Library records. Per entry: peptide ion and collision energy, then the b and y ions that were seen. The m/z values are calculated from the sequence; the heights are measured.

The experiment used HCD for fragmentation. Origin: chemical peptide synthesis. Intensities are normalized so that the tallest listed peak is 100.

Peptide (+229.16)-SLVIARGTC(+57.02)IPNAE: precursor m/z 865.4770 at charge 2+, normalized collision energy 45
148.060	9	y1
219.098	7	y2
317.202	61	b1
333.140	7	y3
430.193	21	y4
430.286	60	b2
463.803	1	b7++
514.327	4	b8++
529.355	100	b3
543.277	6	y5
594.342	13	b9++
642.439	53	b4
713.476	25	b5
756.432	2	b12++
869.577	1	b6
1027.646	2	b8
1088.515	2	y10
1187.677	2	b9
1201.599	2	y11
1300.668	2	y12

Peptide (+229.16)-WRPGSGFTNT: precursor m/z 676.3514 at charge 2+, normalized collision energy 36
120.066	17	y1
234.108	38	y2
335.156	8	y3
407.232	11	b5++
416.250	22	b1
435.743	22	b6++
509.277	30	b7++
559.801	60	b8++
572.351	26	b2
616.822	100	b9++
726.425	2	b4
780.352	20	y8
813.457	2	b5
870.478	8	b6
936.453	9	y9
1017.547	10	b7
1118.594	10	b8
1232.637	3	b9

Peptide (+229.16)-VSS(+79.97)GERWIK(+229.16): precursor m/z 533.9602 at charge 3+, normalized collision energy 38
245.184	2	y2++
329.239	32	b1
338.223	3	y3++
376.276	100	y1
416.271	56	b2
463.221	5	b6++
480.795	4	y5++
489.360	69	y2
509.306	55	y6++
675.439	50	y3

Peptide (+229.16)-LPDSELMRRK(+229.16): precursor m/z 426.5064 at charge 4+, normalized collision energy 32
266.692	2	y2++
311.539	22	y5+++
343.254	39	b1
376.276	8	y1
383.564	100	y7+++
410.263	2	y4++
443.250	4	b9+++
454.257	20	y9+++
466.805	5	y5++
531.326	3	y6++
555.334	53	b3
574.842	7	y7++
586.321	2	b8++
632.356	3	y8++
642.366	7	b4
680.882	12	y9++
771.409	8	b5

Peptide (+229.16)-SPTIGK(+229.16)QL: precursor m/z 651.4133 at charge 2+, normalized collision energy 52
132.102	3	y1
260.160	2	y2
317.202	100	b1
414.255	5	b2
515.303	45	b3
617.418	9	y3
628.387	7	b4
674.440	20	y4
685.408	6	b5
787.524	5	y5
888.572	3	y6
985.624	3	y7

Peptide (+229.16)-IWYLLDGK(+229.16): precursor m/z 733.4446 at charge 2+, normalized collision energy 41
343.254	92	b1
376.276	18	y1
433.297	100	y2
529.334	52	b2
548.324	30	y3
661.408	26	y4
692.397	45	b3
774.492	21	y5
805.481	23	b4
918.565	6	b5
937.556	16	y6
1033.592	15	b6
1090.613	1	b7
1123.635	17	y7

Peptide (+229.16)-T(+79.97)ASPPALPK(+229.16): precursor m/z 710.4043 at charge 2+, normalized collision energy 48
376.276	28	y1
411.184	7	b1
426.281	2	y6++
473.328	100	y2
569.253	1	b3
586.413	7	y3
657.450	3	y4
851.555	4	y6

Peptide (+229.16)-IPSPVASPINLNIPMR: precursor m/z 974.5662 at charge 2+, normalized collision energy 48
175.119	59	y1
343.254	100	b1
403.212	61	y3
440.307	6	b2
516.296	17	y4
527.339	21	b3
630.339	11	y5
723.460	8	b5
743.423	10	y6
794.497	5	b6
857.466	8	y7
881.529	7	b7
1067.603	14	y9
1154.635	8	y10
1225.672	10	y11
1605.878	7	y15